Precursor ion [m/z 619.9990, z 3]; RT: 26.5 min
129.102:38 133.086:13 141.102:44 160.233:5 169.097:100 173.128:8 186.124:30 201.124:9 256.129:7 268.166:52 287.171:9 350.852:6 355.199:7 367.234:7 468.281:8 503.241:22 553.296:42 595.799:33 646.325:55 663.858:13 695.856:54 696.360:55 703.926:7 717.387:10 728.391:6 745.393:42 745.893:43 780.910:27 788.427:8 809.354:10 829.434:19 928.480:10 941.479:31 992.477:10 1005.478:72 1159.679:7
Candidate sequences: {"ISPAVVTGKPVTM(+15.99)GGSQGR": "good"}
PTMs: oxidation on M13 | Chemical formula: C78H136N24O26S | Monoisotopic mass: 1856.9778 Da | Precursor error: -1.4 ppm | Matched intensity: 68% | Cleavages seen: 8 of 18 | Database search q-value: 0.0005 | From protein: NADP-specific glutamate dehydrogenase (gdhA, P54386) | Protein positions: 166-184 | Neutral mass: 1856.975 Da
Peak identities:
129.102 38 ?
133.086 13 ?
141.102 44 ?
160.233 5 ?
169.097 100 ?
173.128 8 a2
186.124 30 ?
201.124 9 b2
256.129 7 SPA internal
268.166 52 PAV internal
287.171 9 TGK internal
350.852 6 ?
355.199 7 SPAV internal
367.234 7 PAVV internal
468.281 8 b5
503.241 22 y10++
553.296 42 y17+++
595.799 33 y12++
646.325 55 y13++
663.858 13 y14-CH4SO++
695.856 54 y14++
696.360 55 y14++ M+1
703.926 7 ?
717.387 10 ?
728.391 6 ?
745.393 42 y15++
745.893 43 y15++ M+1
780.910 27 y16++
788.427 8 ?
809.354 10 y8
829.434 19 y17++
928.480 10 ?
941.479 31 y10-CH4SO
992.477 10 ?
1005.478 72 y10
1159.679 7 ?

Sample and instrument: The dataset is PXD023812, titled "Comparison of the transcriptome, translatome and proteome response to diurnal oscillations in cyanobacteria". The sample material stems from Synechocystis sp. PCC 6803 substr. GT-I. The sample: strain: PCC 6803 substrain GT-I; material: cells; medium: BG-11; setting: turbidostat photobioreactor, artificial day-night light regime, 7% CO2. Protease: trypsin. Setup: Q Exactive HF, HCD.